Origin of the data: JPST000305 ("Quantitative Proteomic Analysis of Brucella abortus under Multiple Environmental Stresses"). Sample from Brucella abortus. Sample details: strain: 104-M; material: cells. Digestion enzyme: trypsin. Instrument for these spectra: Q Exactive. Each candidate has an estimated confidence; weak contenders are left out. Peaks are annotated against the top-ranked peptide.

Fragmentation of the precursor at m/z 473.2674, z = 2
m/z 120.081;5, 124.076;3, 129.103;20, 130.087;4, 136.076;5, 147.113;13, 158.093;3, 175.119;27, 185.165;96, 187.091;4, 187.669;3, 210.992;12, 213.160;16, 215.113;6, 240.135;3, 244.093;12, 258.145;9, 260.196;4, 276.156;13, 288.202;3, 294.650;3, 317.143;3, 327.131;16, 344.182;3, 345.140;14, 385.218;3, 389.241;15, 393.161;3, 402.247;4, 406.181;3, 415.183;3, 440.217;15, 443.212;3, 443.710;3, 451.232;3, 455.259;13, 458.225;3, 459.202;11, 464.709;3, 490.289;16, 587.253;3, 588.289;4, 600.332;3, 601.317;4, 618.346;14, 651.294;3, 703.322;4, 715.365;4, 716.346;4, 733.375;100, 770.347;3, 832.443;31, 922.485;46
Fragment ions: y1 +K = 147.113 | y2 +E = 276.156 | y3 +L = 389.241 | y4 +T = 490.289 | y5 +Q = 618.346 | y6 +D = 733.375 | y7 +V = 832.443 | b2 +LV = 213.160 | y1-H2O = 129.103 | y1-NH3 = 130.087 | y2-H2O = 258.145 | y5-H2O = 600.332 | y5-NH3 = 601.317 | y6-H2O = 715.365 | y6-NH3 = 716.346 | a2 = 185.165 | internal-DQ = 244.093 | internal-DQT-H2O = 327.131 | internal-TLE = 344.182 | internal-DQT = 345.140 | internal-DQTL = 458.225
Rank 1: LVDQTLEK (secure, 99%)
Modifications: none | Chemical formula: C41H72N10O15 | Precursor error: +2.5 ppm | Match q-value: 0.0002 | Protein: Oxidoreductase, short-chain dehydrogenase/reductase family (BruAb1_0734, Q57E26) | Protein positions: 65-72 | Order taken from the database: none